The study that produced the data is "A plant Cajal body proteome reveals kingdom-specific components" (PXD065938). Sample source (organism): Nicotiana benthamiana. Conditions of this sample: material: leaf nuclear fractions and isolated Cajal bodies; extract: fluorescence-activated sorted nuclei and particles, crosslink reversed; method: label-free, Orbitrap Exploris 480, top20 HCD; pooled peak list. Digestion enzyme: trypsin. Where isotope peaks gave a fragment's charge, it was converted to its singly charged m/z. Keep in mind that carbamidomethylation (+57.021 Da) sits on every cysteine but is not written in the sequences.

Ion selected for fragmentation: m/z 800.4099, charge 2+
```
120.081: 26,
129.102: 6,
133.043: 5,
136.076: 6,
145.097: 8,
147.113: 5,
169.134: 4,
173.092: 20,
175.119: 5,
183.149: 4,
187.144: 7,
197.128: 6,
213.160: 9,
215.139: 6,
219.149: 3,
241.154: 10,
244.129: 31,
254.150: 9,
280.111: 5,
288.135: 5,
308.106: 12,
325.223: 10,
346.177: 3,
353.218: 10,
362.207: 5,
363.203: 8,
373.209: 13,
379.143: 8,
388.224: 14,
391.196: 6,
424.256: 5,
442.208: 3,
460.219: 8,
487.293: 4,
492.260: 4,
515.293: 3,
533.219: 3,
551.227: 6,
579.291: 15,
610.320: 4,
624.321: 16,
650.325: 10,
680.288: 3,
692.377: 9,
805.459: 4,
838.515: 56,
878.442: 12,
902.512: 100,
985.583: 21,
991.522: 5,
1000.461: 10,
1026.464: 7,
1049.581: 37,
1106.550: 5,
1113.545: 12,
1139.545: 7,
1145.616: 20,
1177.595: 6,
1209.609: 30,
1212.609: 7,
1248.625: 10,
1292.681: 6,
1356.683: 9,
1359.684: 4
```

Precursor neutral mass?
Neutral mass = 2 × (m/z − 1.00728) = 1598.805 Da.

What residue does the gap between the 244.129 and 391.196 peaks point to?
The residue mass of phenylalanine (F) is 147.068, which matches the gap of 147.067.

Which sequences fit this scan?
TAAFCFPIISGIM(ox)R
Conf.: probable, 90%

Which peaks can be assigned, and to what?
mz,ion
175.119,y1
492.260,y4
579.291,y5
692.377,y6
805.459,y7
902.512,y8
1049.581,y9
1209.609,y10
1356.683,y11
173.092,b2
244.129,b3
391.196,b4
551.227,b5
515.293,y5-CH4SO
838.515,y8-CH4SO
985.583,y9-CH4SO
1145.616,y10-CH4SO
1292.681,y11-CH4SO
533.219,b5-H2O
680.288,b6-H2O
145.097,a2
363.203,a4
280.111,FC-CO internal
308.106,FC internal
379.143,AFC internal
120.081,immonium F
133.043,immonium C(cam)

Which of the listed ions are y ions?
y1, y4, y5, y6, y7, y8, y9, y10 and y11.